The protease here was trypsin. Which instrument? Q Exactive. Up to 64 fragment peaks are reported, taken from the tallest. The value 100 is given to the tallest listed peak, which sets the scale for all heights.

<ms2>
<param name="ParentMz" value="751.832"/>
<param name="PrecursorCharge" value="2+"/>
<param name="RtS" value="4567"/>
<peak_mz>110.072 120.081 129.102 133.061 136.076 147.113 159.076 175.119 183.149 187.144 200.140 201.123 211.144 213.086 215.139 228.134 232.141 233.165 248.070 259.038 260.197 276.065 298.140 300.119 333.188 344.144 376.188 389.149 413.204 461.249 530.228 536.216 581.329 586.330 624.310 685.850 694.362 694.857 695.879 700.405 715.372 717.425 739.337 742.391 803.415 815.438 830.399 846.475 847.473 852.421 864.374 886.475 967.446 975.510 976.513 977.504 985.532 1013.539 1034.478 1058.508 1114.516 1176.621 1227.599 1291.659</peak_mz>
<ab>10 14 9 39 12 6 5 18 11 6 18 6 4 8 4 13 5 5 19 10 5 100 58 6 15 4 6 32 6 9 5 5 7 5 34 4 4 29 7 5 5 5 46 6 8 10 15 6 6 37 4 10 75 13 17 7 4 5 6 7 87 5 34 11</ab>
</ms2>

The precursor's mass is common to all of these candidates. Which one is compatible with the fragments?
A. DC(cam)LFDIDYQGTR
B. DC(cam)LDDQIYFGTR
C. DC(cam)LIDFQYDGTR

DC(cam)LFDIDYQGTR, choice A.

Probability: 0.99
Peaks accounted for: 175.119 is y1+; 333.188 is y3+; 461.249 is y4+; 624.310 is y5+; 739.337 is y6+; 852.421 is y7+; 967.446 is y8+; 1114.516 is y9+; 1227.599 is y10+; 276.065 is b2+; 389.149 is b3+; 536.216 is b4+; 248.070 is a2+; 159.076 is internal GT; 344.144 is internal DID; 376.188 is internal LFD; 120.081 is immonium F; 136.076 is immonium Y